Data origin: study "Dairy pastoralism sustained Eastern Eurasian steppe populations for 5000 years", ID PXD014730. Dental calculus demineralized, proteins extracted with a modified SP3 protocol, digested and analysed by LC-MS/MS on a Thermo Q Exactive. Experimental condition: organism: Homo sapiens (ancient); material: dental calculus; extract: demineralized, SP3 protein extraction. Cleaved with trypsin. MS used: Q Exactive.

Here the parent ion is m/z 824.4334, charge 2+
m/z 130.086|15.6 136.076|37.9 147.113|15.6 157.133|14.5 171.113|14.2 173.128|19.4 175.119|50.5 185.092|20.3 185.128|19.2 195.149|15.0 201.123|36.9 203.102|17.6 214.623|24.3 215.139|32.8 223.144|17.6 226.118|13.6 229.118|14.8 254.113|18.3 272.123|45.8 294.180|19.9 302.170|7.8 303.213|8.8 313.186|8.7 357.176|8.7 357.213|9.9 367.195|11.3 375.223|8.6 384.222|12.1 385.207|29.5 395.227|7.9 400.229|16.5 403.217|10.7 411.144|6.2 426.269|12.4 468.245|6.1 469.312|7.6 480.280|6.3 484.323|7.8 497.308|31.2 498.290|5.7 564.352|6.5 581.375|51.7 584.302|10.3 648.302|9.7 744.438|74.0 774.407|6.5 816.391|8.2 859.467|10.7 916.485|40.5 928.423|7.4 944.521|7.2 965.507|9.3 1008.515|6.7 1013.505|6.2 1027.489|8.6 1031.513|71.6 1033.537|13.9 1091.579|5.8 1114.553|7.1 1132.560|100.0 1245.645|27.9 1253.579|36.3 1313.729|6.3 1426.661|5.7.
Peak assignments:
m/z 175.12: y1
m/z 484.32: y4
m/z 581.38: y5
m/z 744.44: y6
m/z 859.47: y7
m/z 916.49: y8
m/z 1031.51: y9
m/z 1132.56: y10
m/z 1245.65: y11
m/z 203.10: b2
m/z 403.22: b4
m/z 564.35: y5-NH3
m/z 1013.51: y9-H2O
m/z 1114.55: y10-H2O
m/z 185.09: b2-H2O
m/z 272.12: b3-H2O
m/z 385.21: b4-H2O
m/z 498.29: b5-H2O
m/z 375.22: a4
m/z 173.13: int(SL-CO)
m/z 201.12: int(SL)
m/z 215.14: int(LT)
m/z 294.18: int(PPV)
m/z 302.17: int(TSL)
m/z 136.08: imm Y
Call: TTSLLTDGDYPPVLR
Conf.: 0.99
PTMs: none
Elemental formula: C73H118N18O25
Share of listed intensity explained: 61%
Backbone bonds with an ion: 10 of 14
Observed mass: 1646.852 Da